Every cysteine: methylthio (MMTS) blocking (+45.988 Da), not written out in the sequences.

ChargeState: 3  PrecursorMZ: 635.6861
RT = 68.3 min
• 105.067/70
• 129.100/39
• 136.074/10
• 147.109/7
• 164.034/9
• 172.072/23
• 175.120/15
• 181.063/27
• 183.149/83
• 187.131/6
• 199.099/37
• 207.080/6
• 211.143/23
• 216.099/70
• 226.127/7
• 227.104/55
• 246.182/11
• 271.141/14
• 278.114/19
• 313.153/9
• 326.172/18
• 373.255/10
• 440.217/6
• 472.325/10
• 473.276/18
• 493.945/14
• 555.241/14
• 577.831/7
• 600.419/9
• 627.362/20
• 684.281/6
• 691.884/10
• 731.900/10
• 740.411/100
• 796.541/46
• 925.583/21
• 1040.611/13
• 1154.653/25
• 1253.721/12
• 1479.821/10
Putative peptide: SQPIPEVNDEPVKVVVR
Reliability: 99%
Mods: none
Formula: C84H141N23O27
Mass error: -0.1 ppm
Intensity explained: 66%
Backbone bonds with an ion: 13 of 16
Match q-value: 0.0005
Stretches of unproven order: S1-Q2, P11-V12
Fragment assignments:
• 105.067/70 = n/a
• 129.100/39 = n/a
• 136.074/10 = n/a
• 147.109/7 = n/a
• 164.034/9 = n/a
• 172.072/23 = n/a
• 175.120/15 = y1
• 181.063/27 = n/a
• 183.149/83 = internal-PI-CO
• 187.131/6 = y3^2+
• 199.099/37 = n/a
• 207.080/6 = n/a
• 211.143/23 = internal-PI
• 216.099/70 = b2
• 226.127/7 = n/a
• 227.104/55 = internal-PE
• 246.182/11 = n/a
• 271.141/14 = n/a
• 278.114/19 = n/a
• 313.153/9 = b3
• 326.172/18 = internal-PEV
• 373.255/10 = y3
• 440.217/6 = internal-PEVN
• 472.325/10 = y4
• 473.276/18 = n/a
• 493.945/14 = n/a
• 555.241/14 = internal-PEVND
• 577.831/7 = y10^2+
• 600.419/9 = y5
• 627.362/20 = y11^2+
• 684.281/6 = internal-PEVNDE
• 691.884/10 = y12^2+
• 731.900/10 = y13-NH3^2+
• 740.411/100 = y13^2+
• 796.541/46 = y7
• 925.583/21 = y8
• 1040.611/13 = y9
• 1154.653/25 = y10
• 1253.721/12 = y11
• 1479.821/10 = y13

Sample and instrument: The biological material was derived from Solanum tuberosum. The protein sample was treated with trypsin for digestion. The instrument in this experiment was Q Exactive.